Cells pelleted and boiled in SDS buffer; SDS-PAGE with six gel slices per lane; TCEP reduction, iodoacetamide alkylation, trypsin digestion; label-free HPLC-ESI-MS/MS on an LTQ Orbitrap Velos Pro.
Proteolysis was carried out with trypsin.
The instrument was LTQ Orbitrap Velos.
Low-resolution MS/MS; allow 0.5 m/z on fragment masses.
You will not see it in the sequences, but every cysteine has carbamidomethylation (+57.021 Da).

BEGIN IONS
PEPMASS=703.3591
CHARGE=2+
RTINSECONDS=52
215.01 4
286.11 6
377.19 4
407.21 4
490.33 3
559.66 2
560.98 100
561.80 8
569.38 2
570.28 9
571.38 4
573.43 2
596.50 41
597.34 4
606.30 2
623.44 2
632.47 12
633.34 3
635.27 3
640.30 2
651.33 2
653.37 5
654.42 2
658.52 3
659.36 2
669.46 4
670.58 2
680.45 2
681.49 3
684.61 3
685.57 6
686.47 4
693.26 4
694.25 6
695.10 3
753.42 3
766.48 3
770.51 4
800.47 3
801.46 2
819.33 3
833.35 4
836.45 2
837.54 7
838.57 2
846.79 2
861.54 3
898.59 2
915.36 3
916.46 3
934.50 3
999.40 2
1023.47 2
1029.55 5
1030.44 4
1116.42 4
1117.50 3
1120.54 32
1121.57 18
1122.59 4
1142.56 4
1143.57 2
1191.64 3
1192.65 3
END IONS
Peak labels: y3 +TEK (377.19), y4 +I (490.33), y5 +Y (653.37), y6 +I (766.48), y7 +A (837.54), y9 +GE (1023.47), y10 +P (1120.54), y10++ (560.98), y11 +A (1191.64), y11++ (596.50), b2 +DV (215.01), b3 +A (286.11), b6 +PGE (569.38), b7 +A (640.30), b8 +I (753.42), b9 +Y (916.46), b10 +I (1029.55), y5-H2O (635.27), y5 isotope (654.42), y7 isotope (838.57), b10 isotope (1030.44), y10 isotope (1121.57), y11 isotope (1192.65)
Assignment: DVAPGEAIYITEK, probability 99%
Calculated monoisotopic mass: 1404.7137 Da; Matched intensity: 64%; Bonds covered: 8 of 12; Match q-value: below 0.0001; Precursor neutral mass: 1404.704 Da